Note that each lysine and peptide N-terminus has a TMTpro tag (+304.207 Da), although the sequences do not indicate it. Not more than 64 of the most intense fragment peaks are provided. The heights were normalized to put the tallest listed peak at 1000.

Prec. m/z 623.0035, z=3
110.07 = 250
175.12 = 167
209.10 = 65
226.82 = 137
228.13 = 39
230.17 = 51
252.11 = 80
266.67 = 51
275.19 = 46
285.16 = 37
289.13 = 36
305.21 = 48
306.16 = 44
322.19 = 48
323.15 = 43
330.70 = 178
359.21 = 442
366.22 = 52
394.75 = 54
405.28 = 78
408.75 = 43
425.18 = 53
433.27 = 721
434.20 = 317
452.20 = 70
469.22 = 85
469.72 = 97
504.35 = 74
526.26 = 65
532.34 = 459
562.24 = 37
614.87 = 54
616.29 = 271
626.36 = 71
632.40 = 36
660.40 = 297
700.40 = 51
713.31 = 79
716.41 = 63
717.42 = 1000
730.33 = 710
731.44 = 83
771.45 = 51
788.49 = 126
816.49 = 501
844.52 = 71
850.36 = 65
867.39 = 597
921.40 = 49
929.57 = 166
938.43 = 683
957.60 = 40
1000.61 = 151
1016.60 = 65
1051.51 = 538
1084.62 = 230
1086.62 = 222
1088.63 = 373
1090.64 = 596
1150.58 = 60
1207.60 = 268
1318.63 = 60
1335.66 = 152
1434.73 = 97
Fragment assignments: 175.12: y1 +R, 306.16: y2 +M, 469.22: y3 +Y, 616.29: y4 +F, 730.33: y5 +N, 867.39: y6 +H, 434.20: y6²⁺, 938.43: y7 +A, 469.72: y7²⁺, 1051.51: y8 +L, 526.26: y8²⁺, 1150.58: y9 +V, 1207.60: y10 +G, 1335.66: y11 +Q, 1434.73: y12 +V, 433.27: b1 +Q, 532.34: b2 +V, 660.40: b3 +Q, 717.42: b4 +G, 816.49: b5 +V, 929.57: b6 +L, 1000.61: b7 +A, 626.36: b9²⁺ +HN, 289.13: y2-NH3, 452.20: y3-NH3, 713.31: y5-NH3, 850.36: y6-NH3, 921.40: y7-NH3, 1318.63: y11-NH3, 700.40: b4-NH3, 405.28: a1, 504.35: a2, 632.40: a3, 788.49: a5, 209.10: internal AH, 228.13: internal VQ, 252.11: internal HN, 285.16: internal VQG, 322.19: internal LAH, 323.15: internal AHN, 425.18: internal NFY, 562.24: internal HNFY, 110.07: immonium H, 305.21: tag ion
Suggested sequence: QVQGVLAHNFYMR, probability 0.99
Mods: only the fixed ones | Explained intensity: 75% | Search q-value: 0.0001 | Residues whose order the peaks leave open: none
Probable second peptide in the scan: GIANALLNR [z=2] - 731.44: b5, 771.45: y7, 844.52: b6, 957.60: b7

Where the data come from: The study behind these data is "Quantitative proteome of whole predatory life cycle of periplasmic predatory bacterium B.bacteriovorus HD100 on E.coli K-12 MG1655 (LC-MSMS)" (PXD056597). Material from Bdellovibrio bacteriovorus HD100 was analysed. Protein cleavage by trypsin. MS instrument: Orbitrap Fusion Lumos.